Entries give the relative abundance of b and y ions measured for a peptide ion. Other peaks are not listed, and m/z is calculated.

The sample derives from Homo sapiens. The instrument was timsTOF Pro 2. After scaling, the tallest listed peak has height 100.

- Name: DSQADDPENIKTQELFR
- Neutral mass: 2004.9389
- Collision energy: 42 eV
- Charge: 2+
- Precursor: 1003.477
mass/charge	RelativeIntensity	Annotation
402.16	41	b4
435.27	43	y3
517.19	56	b5
564.31	19	y4
632.22	100	b6
692.37	34	y5
793.42	24	y6
858.31	30	b8
921.52	37	y7
1034.60	38	y8
1085.44	43	b10
1148.64	10	y9
1213.53	38	b11
1374.74	37	y11
//

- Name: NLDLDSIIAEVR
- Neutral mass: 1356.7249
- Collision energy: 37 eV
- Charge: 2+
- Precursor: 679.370
mass/charge	RelativeIntensity	Annotation
228.13	68	b2
343.16	70	b3
403.23	81	y3
456.25	65	b4
474.27	55	y4
587.35	72	y5
700.44	76	y6
787.47	47	y7
902.49	88	y8
1015.58	100	y9
1130.61	47	y10
//

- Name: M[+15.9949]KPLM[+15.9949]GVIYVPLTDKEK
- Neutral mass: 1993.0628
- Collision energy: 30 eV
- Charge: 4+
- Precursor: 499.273
mass/charge	RelativeIntensity	Annotation
276.14	24	b2
373.19	51	b3
404.25	46	y3
451.75	66	b8++
486.27	19	b4
519.28	51	y4
546.80	100	y9++
620.33	32	y5
633.31	47	b5
690.33	39	b6
733.41	25	y6
789.40	63	b7
830.46	63	y7
902.48	44	b8
929.53	42	y8
//

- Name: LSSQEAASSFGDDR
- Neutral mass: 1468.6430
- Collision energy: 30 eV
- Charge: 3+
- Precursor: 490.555
mass/charge	RelativeIntensity	Annotation
290.15	53	y2
405.17	17	y3
416.21	36	b4
462.19	98	y4
463.20	26	y9++
545.26	59	b5
609.26	76	y5
616.29	14	b6
687.33	26	b7
696.29	70	y6
774.36	22	b8
783.33	100	y7
854.36	54	y8
925.40	17	y9
1054.44	21	y10
//

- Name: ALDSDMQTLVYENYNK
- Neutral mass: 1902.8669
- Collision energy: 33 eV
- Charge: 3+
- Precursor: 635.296
mass/charge	RelativeIntensity	Annotation
300.16	36	b3
387.19	55	b4
424.22	26	y3
502.21	43	b5
538.26	44	y4
633.25	38	b6
667.30	42	y5
761.31	44	b7
830.37	100	y6
862.36	70	b8
929.44	27	y7
975.45	27	b9
1042.52	35	y8
1143.57	17	y9
1271.63	28	y10
//

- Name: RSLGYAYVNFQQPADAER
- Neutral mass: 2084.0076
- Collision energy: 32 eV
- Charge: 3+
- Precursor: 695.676
mass/charge	RelativeIntensity	Annotation
393.69	19	y7++
406.21	47	b7++
490.23	35	y4
561.26	18	y5
577.31	25	b5
586.30	47	b10++
648.35	23	b6
650.33	24	b11++
658.32	100	y6
714.36	24	b12++
786.37	33	y7
811.41	22	b7
910.48	36	b8
914.43	29	y8
921.44	16	y16++
1024.52	43	b9
1061.50	20	y9
1171.59	16	b10
1175.54	7	y10
//